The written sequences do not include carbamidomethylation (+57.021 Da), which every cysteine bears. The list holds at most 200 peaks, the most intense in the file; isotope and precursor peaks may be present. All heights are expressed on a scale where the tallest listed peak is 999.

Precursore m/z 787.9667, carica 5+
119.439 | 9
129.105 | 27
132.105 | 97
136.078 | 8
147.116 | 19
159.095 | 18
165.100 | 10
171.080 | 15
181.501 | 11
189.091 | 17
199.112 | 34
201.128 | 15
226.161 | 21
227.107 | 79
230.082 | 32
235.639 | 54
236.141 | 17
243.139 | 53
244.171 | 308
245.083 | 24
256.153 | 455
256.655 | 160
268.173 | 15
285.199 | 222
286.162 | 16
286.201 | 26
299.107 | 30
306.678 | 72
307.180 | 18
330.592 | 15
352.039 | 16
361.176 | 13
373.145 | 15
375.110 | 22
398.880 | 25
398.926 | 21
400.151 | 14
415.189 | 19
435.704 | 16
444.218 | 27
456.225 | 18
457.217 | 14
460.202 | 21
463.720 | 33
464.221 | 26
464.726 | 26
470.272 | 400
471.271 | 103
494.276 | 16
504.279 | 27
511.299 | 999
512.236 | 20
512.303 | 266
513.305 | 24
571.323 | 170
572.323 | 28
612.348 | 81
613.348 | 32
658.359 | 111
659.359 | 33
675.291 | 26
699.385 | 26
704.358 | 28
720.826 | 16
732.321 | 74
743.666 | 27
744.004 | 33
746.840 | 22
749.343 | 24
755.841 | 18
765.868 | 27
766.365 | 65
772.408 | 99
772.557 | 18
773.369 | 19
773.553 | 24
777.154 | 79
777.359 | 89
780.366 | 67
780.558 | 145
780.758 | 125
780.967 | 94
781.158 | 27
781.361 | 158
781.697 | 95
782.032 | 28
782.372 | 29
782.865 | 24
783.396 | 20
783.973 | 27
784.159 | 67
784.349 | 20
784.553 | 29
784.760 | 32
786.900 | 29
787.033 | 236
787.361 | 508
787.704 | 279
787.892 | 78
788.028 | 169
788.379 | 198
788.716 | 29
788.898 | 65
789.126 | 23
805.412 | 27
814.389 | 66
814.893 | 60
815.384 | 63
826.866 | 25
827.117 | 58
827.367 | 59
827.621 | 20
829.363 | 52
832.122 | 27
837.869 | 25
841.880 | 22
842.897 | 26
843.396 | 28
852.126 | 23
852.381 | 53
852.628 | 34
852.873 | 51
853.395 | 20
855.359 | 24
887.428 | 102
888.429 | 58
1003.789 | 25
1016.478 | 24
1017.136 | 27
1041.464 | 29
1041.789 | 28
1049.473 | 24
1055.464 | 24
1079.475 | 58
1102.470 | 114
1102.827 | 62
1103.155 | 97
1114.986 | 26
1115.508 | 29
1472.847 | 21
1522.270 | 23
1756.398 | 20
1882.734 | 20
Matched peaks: [(286.162, "y5++"), (435.704, "y8-NH3++"), (784.553, "prec-NH3^5"), (784.760, "prec-NH3^5 iso1"), (887.428, "y8"), (888.429, "y8 iso1"), (1017.136, "b25+++")]
Likeliest peptide: [Acetyl]-LKTLKDDRNGDFSENRDCDKLEDLEDNSTPEPK, probability 0.50 or LKTLKDDRNGDFSENRDCDKLEDLEDNSTPEPK[Acetyl], probability 0.10
Observed mass: 3934.797 Da

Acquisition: The sample analysed here came from Homo sapiens. Fragmentation used: HCD.